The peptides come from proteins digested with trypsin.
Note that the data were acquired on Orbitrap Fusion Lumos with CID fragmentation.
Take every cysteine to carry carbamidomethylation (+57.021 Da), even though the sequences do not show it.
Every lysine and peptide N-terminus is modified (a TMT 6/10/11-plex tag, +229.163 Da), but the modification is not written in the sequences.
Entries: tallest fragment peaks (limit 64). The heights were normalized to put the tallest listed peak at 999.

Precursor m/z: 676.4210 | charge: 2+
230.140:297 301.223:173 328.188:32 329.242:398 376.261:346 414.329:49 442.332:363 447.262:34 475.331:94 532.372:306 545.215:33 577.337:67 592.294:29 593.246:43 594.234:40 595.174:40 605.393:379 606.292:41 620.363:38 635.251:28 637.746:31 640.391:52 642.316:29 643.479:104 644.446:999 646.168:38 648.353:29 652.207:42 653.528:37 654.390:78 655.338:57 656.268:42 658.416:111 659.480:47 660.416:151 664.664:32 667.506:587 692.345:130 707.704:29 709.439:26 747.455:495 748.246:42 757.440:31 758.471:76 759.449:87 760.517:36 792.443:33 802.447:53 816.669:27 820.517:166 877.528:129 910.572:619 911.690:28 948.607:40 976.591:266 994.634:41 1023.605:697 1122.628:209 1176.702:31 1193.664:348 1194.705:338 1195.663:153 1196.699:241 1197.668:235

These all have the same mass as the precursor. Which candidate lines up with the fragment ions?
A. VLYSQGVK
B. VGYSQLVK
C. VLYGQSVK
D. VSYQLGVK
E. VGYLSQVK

VLYSQGVK, candidate A.

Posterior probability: 99%
Fragment assignments: [(329.24, "b1"), (376.26, "y1"), (414.33, "a2"), (442.33, "b2"), (447.26, "y6-NH3^2"), (475.33, "y2"), (532.37, "y3"), (605.39, "b3"), (660.42, "y4"), (747.46, "y5"), (802.45, "b5-H2O"), (820.52, "b5"), (877.53, "b6"), (976.59, "b7"), (1023.61, "y7")]